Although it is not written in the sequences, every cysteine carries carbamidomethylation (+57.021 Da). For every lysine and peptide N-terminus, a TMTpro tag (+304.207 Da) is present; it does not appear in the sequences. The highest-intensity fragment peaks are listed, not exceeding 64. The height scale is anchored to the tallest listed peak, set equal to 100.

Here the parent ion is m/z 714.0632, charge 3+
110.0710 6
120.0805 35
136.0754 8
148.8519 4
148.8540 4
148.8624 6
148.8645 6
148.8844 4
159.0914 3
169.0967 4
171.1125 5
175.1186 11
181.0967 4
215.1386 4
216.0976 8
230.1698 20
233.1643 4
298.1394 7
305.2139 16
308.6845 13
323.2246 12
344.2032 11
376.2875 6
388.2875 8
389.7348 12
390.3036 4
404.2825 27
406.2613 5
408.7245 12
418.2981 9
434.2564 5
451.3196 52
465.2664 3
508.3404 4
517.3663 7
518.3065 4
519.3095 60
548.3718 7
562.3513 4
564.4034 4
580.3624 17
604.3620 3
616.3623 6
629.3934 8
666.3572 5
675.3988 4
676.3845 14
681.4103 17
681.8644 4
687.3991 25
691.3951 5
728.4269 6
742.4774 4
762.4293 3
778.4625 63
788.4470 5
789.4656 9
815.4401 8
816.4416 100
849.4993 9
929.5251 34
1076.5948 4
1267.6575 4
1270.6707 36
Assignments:
- y1+, 451.32
- y2+, 580.36
- y3+, 681.41
- y4+, 778.46
- y4++, 389.73
- y5+, 849.50
- b1+, 404.28
- b2+, 519.31
- b3+, 616.36
- b4+, 687.40
- b5+, 816.44
- b6+, 929.53
- b7+, 1076.59
- y2-H2O+, 562.35
- a1+, 376.29
- a5+, 788.45
- int(PA), 169.10
- int(SQ), 216.10
- int(PAE), 298.14
- immonium F, 120.08
- tag ion, 305.21
Potential peptides:
1. VDPAELFSQAPTEK - 0.99
PTMs: only the fixed ones
Molecular formula: C84[13C]14H156N18[15N]4O30
Calculated monoisotopic mass: 2139.1709 Da
Intensity explained: 62%
Measured neutral mass: 2139.168 Da
Order not shown by the fragments: S8-Q9

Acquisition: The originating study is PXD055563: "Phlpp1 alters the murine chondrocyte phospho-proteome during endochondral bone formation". Species sampled: Mus musculus. Enzyme used for proteolysis: trypsin. The data come from Orbitrap Fusion Lumos.